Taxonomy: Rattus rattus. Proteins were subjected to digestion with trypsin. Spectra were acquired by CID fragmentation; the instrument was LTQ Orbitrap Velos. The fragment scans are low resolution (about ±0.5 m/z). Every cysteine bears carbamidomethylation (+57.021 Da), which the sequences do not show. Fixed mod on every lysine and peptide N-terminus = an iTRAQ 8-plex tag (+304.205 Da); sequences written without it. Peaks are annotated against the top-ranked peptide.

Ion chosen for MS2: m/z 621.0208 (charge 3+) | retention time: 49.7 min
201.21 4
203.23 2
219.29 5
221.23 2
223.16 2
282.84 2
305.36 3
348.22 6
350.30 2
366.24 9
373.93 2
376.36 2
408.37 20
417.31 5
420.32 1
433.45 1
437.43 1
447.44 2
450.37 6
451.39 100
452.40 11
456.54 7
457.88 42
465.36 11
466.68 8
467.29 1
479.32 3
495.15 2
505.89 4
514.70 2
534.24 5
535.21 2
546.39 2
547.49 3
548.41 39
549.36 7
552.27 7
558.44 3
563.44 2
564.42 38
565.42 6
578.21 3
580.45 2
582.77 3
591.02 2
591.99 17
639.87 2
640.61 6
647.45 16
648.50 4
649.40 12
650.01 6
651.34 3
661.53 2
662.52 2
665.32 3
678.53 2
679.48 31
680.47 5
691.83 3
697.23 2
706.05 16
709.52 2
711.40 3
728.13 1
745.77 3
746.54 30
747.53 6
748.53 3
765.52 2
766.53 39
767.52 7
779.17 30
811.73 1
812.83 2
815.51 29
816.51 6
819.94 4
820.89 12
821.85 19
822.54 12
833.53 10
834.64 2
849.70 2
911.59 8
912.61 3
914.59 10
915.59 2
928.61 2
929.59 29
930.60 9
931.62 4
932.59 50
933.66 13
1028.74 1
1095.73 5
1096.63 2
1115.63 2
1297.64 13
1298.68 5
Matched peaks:
* 451.39 = y1
* 564.42 = y2
* 282.84 = y2++
* 679.48 = y3
* 766.53 = y4
* 929.59 = y5
* 465.36 = y5++
* 558.44 = y7++
* 376.36 = b1
* 647.45 = b4
* 746.54 = b5
* 833.53 = b6
* 417.31 = b6++
* 932.59 = b7
* 1095.73 = b8
* 591.99 = b9++
* 1297.64 = b10
* 649.40 = b10++
* 661.53 = y3-H2O
* 911.59 = y5-H2O
* 815.51 = b6-H2O
* 408.37 = b6-H2O++
* 914.59 = b7-H2O
* 457.88 = b7-H2O++
* 348.22 = a1
* 548.41 = b3 or b8++
* 706.05 = b11++ or y10-H2O++
* 452.40 = y1 isotope
* 565.42 = y2 isotope
* 680.47 = y3 isotope
* 747.53 = b5 isotope
* 767.52 = y4 isotope
* 816.51 = b6-H2O isotope
* 834.64 = b6 isotope
* 915.59 = b7-H2O isotope
* 930.60 = y5 isotope
* 933.66 = b7 isotope
* 1096.63 = b8 isotope
* 1298.68 = b10 isotope
Putative peptide: AGDVVSVYSDIK
Estimated probability: 99%
Next best: nothing close
Modifications: only the fixed ones; Calculated monoisotopic mass: 1860.0454 Da; Mass error: -2.6 ppm; Order taken from the database: G2-V4